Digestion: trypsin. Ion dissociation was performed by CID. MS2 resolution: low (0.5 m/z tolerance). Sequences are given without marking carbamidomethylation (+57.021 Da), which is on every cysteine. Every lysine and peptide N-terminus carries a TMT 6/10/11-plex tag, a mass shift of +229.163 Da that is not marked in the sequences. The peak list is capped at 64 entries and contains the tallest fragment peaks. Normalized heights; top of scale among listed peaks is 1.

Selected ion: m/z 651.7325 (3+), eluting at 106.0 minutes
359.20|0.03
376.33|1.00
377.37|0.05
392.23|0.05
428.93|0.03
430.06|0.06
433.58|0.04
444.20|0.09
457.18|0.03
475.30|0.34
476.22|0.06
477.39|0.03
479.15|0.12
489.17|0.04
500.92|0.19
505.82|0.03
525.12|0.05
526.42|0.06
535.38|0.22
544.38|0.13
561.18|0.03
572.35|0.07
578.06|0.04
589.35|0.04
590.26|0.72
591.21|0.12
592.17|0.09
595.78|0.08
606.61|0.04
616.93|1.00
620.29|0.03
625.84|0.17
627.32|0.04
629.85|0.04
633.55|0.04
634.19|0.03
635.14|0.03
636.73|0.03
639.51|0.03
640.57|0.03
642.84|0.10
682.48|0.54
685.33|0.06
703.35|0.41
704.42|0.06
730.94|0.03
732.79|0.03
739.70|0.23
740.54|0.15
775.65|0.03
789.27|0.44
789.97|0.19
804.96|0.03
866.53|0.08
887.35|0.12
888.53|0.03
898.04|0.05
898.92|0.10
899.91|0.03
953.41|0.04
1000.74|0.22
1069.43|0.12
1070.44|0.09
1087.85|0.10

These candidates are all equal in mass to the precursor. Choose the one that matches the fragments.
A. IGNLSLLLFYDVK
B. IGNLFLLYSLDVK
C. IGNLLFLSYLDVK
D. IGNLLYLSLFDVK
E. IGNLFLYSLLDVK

The answer is C.

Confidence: 99%
Marked peaks: {"376.33": "y1", "475.30": "y2", "590.26": "y3", "703.35": "y4", "866.53": "y5", "953.41": "y6", "627.32": "b4", "887.35": "b6", "444.20": "b6++", "1000.74": "b7", "500.92": "b7++", "1087.85": "b8", "544.38": "b8++", "625.84": "b9++", "682.48": "b10++", "789.27": "b12++", "572.35": "y3-H2O", "535.38": "b8-H2O++", "616.93": "b9-H2O++", "377.37": "y1 isotope", "476.22": "y2 isotope", "591.21": "y3 isotope", "704.42": "y4 isotope", "888.53": "b6 isotope"}